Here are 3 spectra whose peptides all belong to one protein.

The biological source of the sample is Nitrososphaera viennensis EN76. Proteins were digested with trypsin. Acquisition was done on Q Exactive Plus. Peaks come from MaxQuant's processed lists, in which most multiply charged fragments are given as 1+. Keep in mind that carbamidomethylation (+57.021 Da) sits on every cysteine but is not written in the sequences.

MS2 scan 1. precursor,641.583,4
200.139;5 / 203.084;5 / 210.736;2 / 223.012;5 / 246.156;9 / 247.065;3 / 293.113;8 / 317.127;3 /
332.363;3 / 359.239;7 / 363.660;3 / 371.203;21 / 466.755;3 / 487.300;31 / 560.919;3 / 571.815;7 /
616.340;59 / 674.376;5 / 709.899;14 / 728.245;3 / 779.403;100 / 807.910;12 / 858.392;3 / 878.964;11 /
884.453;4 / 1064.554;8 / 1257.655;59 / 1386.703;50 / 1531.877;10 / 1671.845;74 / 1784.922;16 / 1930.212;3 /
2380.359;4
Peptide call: RVDLREYPIDELDGLYEQLAR
Estimated confidence: very strong, 99%
Ions assigned: 246.156 [y2]; 359.239 [y3]; 487.300 [y4]; 616.340 [y5]; 779.403 [y6]; 371.203 [b3]; 466.755 [b7(2+)]; 571.815 [b9(2+)]; 1257.655 [b10]; 1386.703 [b11]; 807.910 [b13(2+)]; 1671.845 [b14]; 1784.922 [b15]; 884.453 [b15-NH3(2+)]; 293.113 [int EY]

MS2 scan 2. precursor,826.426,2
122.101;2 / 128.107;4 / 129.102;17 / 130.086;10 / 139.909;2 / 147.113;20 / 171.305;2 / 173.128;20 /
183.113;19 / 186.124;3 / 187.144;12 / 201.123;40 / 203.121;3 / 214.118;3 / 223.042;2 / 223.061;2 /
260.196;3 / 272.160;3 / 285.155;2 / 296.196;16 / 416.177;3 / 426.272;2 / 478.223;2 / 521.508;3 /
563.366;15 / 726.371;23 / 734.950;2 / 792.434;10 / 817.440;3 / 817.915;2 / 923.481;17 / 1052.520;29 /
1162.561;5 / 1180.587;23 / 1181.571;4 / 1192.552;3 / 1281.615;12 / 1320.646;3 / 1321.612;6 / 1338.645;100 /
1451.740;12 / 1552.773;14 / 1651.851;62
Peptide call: VTIGTQEMNDRFLK
Estimated confidence: very strong, 99%
Ions assigned: 147.113 [y1]; 260.196 [y2]; 563.366 [y4]; 792.434 [y6]; 923.481 [y7]; 1052.520 [y8]; 1180.587 [y9]; 1281.615 [y10]; 1338.645 [y11]; 1451.740 [y12]; 726.371 [y12(2+)]; 1552.773 [y13]; 201.123 [b2]; 129.102 [y1-H2O]; 130.086 [y1-NH3]; 1162.561 [y9-H2O]; 1320.646 [y11-H2O]; 1321.612 [y11-NH3]; 183.113 [b2-H2O]; 296.196 [b3-H2O]; 173.128 [a2]; 817.915 [p-NH3(2+)]; 1651.851 [p]; 272.160 [int TIG]; 416.177 [int GTQE]

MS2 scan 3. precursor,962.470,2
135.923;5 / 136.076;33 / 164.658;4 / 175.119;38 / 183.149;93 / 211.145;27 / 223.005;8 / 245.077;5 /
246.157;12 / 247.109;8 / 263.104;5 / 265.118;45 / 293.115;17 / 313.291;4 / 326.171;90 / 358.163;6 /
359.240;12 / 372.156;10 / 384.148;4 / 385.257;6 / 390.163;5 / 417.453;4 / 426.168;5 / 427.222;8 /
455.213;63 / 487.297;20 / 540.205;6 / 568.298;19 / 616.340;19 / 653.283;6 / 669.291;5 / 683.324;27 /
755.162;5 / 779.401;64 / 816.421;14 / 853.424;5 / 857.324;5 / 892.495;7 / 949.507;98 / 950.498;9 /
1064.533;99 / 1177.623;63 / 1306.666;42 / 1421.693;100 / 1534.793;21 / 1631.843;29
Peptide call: EYPIDELDGLYEQLAR
Estimated confidence: very strong, 99%
Ions assigned: 175.119 [y1]; 246.157 [y2]; 359.240 [y3]; 487.297 [y4]; 616.340 [y5]; 779.401 [y6]; 892.495 [y7]; 949.507 [y8]; 1064.533 [y9]; 1177.623 [y10]; 1306.666 [y11]; 1421.693 [y12]; 1534.793 [y13]; 1631.843 [y14]; 816.421 [y14(2+)]; 293.115 [b2]; 390.163 [b3]; 372.156 [b3-H2O]; 265.118 [a2]; 183.149 [int PI-CO]; 211.145 [int PI]; 245.077 [int DE]; 326.171 [int PID]; 358.163 [int IDE]; 455.213 [int PIDE]; 568.298 [int PIDEL]; 683.324 [int PIDELD]; 136.076 [Y immonium]

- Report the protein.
  Histidinol-phosphate aminotransferase (hisC, A0A060HT08).

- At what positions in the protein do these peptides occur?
  RVDLREYPIDELDGLYEQLAR (51-71), EYPIDELDGLYEQLAR (56-71), VTIGTQEMNDRFLK (343-356).

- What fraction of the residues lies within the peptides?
  Coverage: 35 of 364 residues, 10%.